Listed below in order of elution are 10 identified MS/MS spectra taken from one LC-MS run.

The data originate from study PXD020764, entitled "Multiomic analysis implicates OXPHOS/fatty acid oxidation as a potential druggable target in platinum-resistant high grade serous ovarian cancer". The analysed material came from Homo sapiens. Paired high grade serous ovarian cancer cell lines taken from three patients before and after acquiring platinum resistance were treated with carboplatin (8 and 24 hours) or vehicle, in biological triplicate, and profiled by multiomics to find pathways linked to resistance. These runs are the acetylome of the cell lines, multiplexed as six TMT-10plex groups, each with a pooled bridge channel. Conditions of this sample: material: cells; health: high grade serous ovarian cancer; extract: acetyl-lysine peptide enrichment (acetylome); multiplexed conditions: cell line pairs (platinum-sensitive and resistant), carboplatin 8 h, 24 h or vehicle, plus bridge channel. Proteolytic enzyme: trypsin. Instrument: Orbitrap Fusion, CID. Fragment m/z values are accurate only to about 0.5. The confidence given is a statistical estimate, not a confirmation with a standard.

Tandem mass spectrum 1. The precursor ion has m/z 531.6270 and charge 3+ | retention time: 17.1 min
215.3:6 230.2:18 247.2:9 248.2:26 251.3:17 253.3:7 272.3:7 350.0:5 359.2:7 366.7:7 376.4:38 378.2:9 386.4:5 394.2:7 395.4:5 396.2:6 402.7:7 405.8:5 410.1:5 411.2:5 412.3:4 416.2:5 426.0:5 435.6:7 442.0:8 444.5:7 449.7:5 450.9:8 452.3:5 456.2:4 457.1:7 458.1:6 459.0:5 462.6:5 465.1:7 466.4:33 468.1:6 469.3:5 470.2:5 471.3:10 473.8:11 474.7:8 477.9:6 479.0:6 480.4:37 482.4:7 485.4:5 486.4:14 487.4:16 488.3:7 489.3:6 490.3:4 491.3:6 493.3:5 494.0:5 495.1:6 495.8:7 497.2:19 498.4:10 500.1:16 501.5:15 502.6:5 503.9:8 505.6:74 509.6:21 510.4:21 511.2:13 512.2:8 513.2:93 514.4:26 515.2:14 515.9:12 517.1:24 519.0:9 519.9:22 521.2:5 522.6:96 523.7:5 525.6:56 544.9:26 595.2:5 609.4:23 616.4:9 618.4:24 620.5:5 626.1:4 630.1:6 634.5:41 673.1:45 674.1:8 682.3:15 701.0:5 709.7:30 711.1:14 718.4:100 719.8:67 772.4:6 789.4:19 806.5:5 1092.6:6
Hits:
- [TMT6plex]-RDSSGGK[Acetyl]EEK[TMT6plex], 0.99
Precursor error: +1.3 ppm
Species: Homo sapiens
Fragment ions: y2 = 505.6; prec-H2O+++ = 525.6; y3 = 634.5; y1 = 376.4; b7++ = 480.4; b8++ = 544.9; b9++ = 609.4; b6 = 789.4; b2++ = 251.3; y2-H2O = 487.4; b2 = 501.5; b7-H2O++ = 471.3; y3-H2O = 616.4; y2-H2O M+1 = 488.3; y8 = 1092.6; b2 M+1 = 502.6

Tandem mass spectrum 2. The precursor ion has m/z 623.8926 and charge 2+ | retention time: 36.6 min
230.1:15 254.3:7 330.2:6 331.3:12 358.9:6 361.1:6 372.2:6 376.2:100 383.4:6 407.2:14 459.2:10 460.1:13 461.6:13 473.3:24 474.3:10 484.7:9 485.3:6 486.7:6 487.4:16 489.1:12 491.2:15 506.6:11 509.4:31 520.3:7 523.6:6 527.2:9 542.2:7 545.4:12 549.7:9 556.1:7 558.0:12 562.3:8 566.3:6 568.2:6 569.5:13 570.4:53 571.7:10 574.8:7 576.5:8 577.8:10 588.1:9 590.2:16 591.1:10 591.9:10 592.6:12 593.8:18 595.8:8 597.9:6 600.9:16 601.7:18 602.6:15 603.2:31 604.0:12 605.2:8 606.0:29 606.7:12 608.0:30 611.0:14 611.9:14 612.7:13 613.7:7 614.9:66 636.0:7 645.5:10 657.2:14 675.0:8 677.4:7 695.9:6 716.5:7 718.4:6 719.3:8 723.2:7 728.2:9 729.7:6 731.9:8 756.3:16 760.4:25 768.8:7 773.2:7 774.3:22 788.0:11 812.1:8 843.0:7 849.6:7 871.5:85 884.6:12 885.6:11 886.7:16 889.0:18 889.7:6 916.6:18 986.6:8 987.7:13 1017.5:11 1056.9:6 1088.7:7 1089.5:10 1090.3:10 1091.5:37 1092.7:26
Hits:
- [TMT6plex]-TGVK[Acetyl]VDK[TMT6plex], 0.95
Precursor error: +0.7 ppm
Species: Homo sapiens
Fragment ions: y1 = 376.2; b6 = 871.5; prec-H2O++ = 614.9; y4 = 760.4; y6 = 916.6; b5 = 756.3; y3 = 590.2; b3 = 487.4; y2 = 491.2; b4 = 657.2; b1 = 331.3; a3 = 459.2

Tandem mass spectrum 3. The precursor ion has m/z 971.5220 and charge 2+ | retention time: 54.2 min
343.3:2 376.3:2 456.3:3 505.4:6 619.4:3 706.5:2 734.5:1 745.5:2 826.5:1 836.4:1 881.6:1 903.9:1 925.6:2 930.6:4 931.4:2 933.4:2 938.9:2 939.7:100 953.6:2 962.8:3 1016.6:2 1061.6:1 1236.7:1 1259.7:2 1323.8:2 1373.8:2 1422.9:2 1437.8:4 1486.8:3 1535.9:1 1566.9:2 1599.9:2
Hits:
- [TMT6plex]-LIYSGK[Acetyl]QM[Oxidation]NDEK[TMT6plex], 0.99
Precursor error: +0.6 ppm
Species: Homo sapiens
Fragment ions: y2 = 505.4; b10 = 1437.8; b2 = 456.3; y10 = 1486.8; b3 = 619.4; prec-H2O++ = 962.8; y1 = 376.3; y9 = 1323.8; b6 = 933.4; b1 = 343.3; b11 = 1566.9; b7 = 1061.6; y4 = 734.5

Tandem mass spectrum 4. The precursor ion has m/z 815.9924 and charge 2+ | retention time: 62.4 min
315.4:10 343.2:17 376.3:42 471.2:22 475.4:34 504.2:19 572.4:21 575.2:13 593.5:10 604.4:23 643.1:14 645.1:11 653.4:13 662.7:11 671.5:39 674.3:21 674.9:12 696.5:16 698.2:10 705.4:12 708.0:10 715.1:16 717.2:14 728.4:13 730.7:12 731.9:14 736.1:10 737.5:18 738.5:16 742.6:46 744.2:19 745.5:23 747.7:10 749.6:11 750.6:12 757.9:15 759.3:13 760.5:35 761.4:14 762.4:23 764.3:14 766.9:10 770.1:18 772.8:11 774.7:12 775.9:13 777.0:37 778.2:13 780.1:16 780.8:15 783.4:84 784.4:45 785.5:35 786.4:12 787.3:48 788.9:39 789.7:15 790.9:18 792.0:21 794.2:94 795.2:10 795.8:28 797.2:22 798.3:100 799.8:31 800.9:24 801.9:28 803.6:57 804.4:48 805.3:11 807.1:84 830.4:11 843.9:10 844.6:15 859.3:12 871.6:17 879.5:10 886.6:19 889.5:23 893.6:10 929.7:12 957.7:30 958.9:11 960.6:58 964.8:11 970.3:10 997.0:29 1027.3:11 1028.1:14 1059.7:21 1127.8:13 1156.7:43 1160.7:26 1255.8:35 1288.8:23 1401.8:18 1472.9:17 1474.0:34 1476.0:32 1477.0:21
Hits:
- [TMT6plex]-SEEVAVLK[Acetyl]QK[TMT6plex], 0.85
Precursor error: -0.3 ppm
Species: Homo sapiens
Fragment ions: prec-H2O++ = 807.1; y4 = 787.3; y1 = 376.3; b9 = 1255.8; y6 or b7 = 957.7; b5 = 745.5; b4 or y3 = 674.3; y5 = 886.6; y2 = 504.2; b6 = 844.6; b3 = 575.2; b8 = 1127.8; y8++ = 593.5

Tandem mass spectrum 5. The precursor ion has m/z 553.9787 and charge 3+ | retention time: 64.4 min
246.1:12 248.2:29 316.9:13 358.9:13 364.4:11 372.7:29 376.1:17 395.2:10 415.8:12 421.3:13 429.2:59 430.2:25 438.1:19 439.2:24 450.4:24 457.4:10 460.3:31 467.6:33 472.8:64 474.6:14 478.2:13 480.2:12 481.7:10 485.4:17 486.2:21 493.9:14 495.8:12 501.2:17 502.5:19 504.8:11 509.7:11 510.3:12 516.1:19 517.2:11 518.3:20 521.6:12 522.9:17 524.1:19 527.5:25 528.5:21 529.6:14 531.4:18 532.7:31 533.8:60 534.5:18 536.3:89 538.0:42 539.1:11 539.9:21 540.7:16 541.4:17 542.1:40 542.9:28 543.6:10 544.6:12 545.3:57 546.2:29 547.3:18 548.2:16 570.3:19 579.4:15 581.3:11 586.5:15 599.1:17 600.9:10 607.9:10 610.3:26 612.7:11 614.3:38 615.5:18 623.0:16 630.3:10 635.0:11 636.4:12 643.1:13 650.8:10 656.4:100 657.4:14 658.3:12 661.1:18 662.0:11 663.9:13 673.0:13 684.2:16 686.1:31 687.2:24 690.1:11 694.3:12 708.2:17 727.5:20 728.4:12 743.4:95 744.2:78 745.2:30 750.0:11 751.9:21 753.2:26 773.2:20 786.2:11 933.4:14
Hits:
- [TMT6plex]-SALILC[Carbamidomethyl]YGHVAAR, 0.99
Precursor error: +0.8 ppm
Species: Homo sapiens
Fragment ions: b12++ = 743.4; b8-H2O++ = 545.3; b4 = 614.3; y8++ = 467.6; y6 = 610.3; b5 = 727.5; b3 = 501.2; b9++ = 623.0; y8 = 933.4; b5 M+1 = 728.4; y2 = 246.1

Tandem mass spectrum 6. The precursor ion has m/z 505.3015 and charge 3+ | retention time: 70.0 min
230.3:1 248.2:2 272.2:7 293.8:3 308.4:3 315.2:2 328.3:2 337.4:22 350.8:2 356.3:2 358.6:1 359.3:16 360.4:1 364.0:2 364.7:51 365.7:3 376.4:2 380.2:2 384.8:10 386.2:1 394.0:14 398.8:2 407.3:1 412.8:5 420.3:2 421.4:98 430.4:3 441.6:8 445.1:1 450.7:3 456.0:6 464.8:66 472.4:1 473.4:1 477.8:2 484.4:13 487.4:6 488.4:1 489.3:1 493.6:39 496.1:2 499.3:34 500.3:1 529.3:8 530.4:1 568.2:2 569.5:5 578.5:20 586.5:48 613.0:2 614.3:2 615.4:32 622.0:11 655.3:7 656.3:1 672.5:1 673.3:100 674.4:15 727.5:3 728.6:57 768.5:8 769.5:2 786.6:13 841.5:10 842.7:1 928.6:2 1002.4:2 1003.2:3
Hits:
- [TMT6plex]-TVANLLSGK[Acetyl]SPR, 0.99
Precursor error: -0.0 ppm
Species: Homo sapiens
Fragment ions: y6 = 673.3; b6++ = 421.4; b7++ = 464.8; b5 = 728.6; b5++ = 364.7; y5 = 586.5; b8++ = 493.6; b4 = 615.4; y6++ = 337.4; b9++ = 578.5; y3 = 359.3; y6 M+1 = 674.4; y7++ = 394.0; b8-H2O++ or b3-NH3 = 484.4; y7 = 786.6; b10++ = 622.0; b6 = 841.5; y7-H2O++ = 384.8; y7-H2O = 768.5; y4 = 529.3; y2 = 272.2; b7-H2O++ = 456.0; y5++ = 293.8; b2 = 430.4; b10-H2O++ = 613.0; y6-H2O++ = 328.3; b6 M+1 = 842.7; y3 M+1 = 360.4; y4 M+1 = 530.4

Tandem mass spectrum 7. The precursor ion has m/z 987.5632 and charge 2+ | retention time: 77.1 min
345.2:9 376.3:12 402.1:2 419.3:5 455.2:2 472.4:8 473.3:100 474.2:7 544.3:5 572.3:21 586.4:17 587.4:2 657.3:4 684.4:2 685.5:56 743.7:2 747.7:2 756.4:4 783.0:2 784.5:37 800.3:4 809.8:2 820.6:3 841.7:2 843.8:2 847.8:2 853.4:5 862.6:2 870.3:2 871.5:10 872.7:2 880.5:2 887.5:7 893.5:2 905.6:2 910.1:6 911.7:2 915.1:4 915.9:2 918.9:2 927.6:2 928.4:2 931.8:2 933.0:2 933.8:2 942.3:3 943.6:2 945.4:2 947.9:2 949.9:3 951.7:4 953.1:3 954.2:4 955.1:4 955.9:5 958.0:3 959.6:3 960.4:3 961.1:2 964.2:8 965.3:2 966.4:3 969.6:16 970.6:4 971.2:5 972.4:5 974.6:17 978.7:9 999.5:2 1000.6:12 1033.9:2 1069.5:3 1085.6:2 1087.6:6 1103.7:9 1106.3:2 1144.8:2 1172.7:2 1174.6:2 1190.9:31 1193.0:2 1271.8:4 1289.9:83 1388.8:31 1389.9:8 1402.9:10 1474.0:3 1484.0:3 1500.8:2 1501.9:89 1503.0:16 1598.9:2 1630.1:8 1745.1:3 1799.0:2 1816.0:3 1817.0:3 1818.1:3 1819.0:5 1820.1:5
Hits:
- [TMT6plex]-DGK[Acetyl]LVSESSDVLPK[TMT6plex], 0.99
Precursor error: +1.6 ppm
Species: Homo sapiens
Fragment ions: y2 = 473.3; b12 = 1501.9; y10 = 1289.9; b4 or y4 = 685.5; b5 = 784.5; y9 = 1190.9; b11 = 1388.8; b3 = 572.3; y3 = 586.4; y7 = 974.6; b12 M+1 = 1503.0; b7 = 1000.6; y1 = 376.3; b6 = 871.5; y11 = 1402.9; prec-H2O++ = 978.7; b1 = 345.2; y8 = 1103.7; y13 = 1630.1; b11 M+1 = 1389.9; y6 = 887.5; y2 M+1 = 474.2; b8 = 1087.6; b6-H2O = 853.4; b8-H2O = 1069.5; b9 = 1174.6; b6 M+1 = 872.7; b13 = 1598.9; y9-H2O = 1172.7; y3 M+1 = 587.4

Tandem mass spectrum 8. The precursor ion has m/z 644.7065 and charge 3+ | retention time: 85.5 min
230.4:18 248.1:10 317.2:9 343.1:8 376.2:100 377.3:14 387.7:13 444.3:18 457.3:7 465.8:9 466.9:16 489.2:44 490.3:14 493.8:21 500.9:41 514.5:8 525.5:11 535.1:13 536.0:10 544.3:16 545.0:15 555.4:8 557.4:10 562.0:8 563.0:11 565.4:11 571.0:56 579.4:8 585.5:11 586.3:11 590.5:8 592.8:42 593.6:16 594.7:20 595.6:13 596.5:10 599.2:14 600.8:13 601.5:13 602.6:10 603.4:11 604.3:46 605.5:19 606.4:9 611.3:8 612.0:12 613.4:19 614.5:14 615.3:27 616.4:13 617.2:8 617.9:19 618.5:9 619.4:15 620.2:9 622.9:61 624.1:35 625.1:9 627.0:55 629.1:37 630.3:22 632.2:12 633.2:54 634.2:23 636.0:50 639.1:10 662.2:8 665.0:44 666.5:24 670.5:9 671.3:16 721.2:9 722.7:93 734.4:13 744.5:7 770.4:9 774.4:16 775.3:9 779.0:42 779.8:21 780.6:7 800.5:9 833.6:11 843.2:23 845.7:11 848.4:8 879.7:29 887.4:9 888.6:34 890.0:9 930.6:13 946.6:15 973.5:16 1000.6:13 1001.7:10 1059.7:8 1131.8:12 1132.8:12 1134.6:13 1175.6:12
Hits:
- [TMT6plex]-SVEAAAELSAK[Acetyl]DLK[TMT6plex], 0.99
Precursor error: -0.2 ppm
Species: Homo sapiens
Fragment ions: y1 = 376.2; b12++ = 722.7; b10-H2O++ = 571.0; y3 = 604.3; b11++ = 665.0; y2 = 489.2; b13++ = 779.0; b8++ = 500.9; y3 M+1 = 605.5; b7++ = 444.3; b9++ = 544.3; y4 = 774.4; y2 M+1 = 490.3; y1 M+1 = 377.3; b8 = 1000.6; y3-H2O = 586.3; y5 = 845.7; b8 M+1 = 1001.7; b7 = 887.4; b1 = 317.2; y4 M+1 = 775.3; y11-H2O+++ = 457.3

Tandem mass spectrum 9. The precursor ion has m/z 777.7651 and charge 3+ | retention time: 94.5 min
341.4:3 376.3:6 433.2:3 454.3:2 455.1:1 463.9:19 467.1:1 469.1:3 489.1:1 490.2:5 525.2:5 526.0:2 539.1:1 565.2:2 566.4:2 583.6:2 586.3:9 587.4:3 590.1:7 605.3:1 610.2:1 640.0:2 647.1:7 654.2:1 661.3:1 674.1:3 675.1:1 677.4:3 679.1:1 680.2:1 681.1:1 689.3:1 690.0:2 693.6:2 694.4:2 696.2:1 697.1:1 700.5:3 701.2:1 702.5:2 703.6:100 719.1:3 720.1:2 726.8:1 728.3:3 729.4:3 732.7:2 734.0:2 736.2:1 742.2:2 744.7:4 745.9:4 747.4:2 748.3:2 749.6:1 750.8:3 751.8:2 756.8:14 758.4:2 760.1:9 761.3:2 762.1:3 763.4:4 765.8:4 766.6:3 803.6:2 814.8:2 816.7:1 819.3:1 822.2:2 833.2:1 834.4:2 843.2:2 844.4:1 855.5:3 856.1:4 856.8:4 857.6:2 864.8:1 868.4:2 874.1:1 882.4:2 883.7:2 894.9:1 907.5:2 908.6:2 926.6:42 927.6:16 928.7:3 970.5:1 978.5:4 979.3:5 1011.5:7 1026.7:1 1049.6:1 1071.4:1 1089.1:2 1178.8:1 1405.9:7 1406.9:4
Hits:
- [TMT6plex]-NYK[Acetyl]VMAAENIPENPLK[TMT6plex], 0.99
Precursor error: +1.1 ppm
Species: Homo sapiens
Fragment ions: b10++ = 703.6; y6 = 926.6; y6++ = 463.9; y6 M+1 = 927.6; y3 = 586.3; b9++ = 647.1; b10 = 1405.9; b8++ = 590.1; y1 = 376.3; b10 M+1 = 1406.9; y3 M+1 = 587.4; y4 = 700.5; b5 = 907.5

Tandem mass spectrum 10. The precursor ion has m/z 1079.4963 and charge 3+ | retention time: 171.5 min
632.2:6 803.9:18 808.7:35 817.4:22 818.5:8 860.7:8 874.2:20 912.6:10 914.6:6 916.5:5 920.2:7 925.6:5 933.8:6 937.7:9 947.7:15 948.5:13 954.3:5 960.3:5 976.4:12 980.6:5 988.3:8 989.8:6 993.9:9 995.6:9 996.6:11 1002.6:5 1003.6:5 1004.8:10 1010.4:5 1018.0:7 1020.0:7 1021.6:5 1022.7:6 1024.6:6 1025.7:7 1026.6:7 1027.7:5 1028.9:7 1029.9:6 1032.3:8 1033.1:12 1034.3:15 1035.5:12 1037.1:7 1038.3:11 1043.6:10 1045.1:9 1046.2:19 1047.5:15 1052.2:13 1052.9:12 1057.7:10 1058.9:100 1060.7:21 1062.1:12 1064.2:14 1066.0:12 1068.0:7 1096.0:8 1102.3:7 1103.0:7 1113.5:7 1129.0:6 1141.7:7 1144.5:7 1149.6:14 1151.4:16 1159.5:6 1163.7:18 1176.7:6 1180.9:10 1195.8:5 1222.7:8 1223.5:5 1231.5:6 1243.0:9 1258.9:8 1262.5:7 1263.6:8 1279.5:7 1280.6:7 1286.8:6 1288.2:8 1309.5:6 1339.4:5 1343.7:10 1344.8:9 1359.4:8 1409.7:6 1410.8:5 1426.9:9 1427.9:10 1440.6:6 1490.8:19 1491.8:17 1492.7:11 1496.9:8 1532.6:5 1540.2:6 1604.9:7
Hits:
- [TMT6plex]-EGSGGGGGMDDIFSHIFGGGLFGFM[Oxidation]GNQSR, 0.99
Precursor error: +0.5 ppm
Species: Homo sapiens
Fragment ions: b15-H2O++ = 808.7; b15++ or y22+++ = 817.4; b16++ or y25+++ = 874.2; y14 = 1490.8; y14 M+1 = 1491.8; b17++ = 947.7; b11 = 1149.6; b18++ = 976.4; b20++ = 1033.1; y13 = 1343.7; y8 = 912.6; b19++ = 1004.8; b19-H2O++ = 995.6; y13 M+1 = 1344.8; b14 = 1496.9; y18++ = 988.3; y20++ = 1102.3; b12 = 1262.5; b13 = 1409.7; y12 = 1286.8; y17++ = 914.6; b13 M+1 = 1410.8